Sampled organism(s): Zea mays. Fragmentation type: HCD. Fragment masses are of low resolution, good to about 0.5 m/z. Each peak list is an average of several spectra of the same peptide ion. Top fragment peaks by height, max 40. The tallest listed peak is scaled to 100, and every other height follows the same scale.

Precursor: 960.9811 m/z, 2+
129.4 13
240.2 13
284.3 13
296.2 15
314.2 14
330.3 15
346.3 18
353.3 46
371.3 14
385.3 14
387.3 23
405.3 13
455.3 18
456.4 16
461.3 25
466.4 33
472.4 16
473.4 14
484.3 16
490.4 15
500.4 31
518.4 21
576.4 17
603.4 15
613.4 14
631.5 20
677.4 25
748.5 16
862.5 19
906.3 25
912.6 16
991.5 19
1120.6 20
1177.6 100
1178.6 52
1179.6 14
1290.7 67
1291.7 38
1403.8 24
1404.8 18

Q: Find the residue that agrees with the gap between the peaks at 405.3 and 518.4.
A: The match is leucine or isoleucine (L/I): gap 113.1, residue mass 113.1.

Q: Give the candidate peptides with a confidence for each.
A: GLFSLILGEENATDDAQK
How sure: very strong

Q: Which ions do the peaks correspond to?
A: 346.3 [y(3)]; 387.3 [b(4)-H2O]; 405.3 [b(4)]; 461.3 [y(4)]; 490.4 [a(5)]; 500.4 [b(5)-H2O]; 518.4 [b(5)]; 576.4 [y(5)]; 603.4 [a(6)]; 613.4 [b(6)-H2O]; 631.5 [b(6)]; 677.4 [y(6)]; 748.5 [y(7)]; 862.5 [y(8)]; 912.6 [b(9)-H2O]; 991.5 [y(9)]; 1120.6 [y(10)]; 1177.6 [y(11)]; 1178.6 [y(11) iso1]; 1290.7 [y(12)]; 1291.7 [y(12) iso1]; 1403.8 [y(13)]; 1404.8 [y(13) iso1]

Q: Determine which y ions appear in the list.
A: y3, y4, y5, y6, y7, y8, y9, y10, y11, y12 and y13.

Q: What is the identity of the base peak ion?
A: m/z 1177.6 is assigned as y(11), that is, the last 11 residues (GEENATDDAQK), charge 1+.

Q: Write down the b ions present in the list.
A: b4, b5 and b6.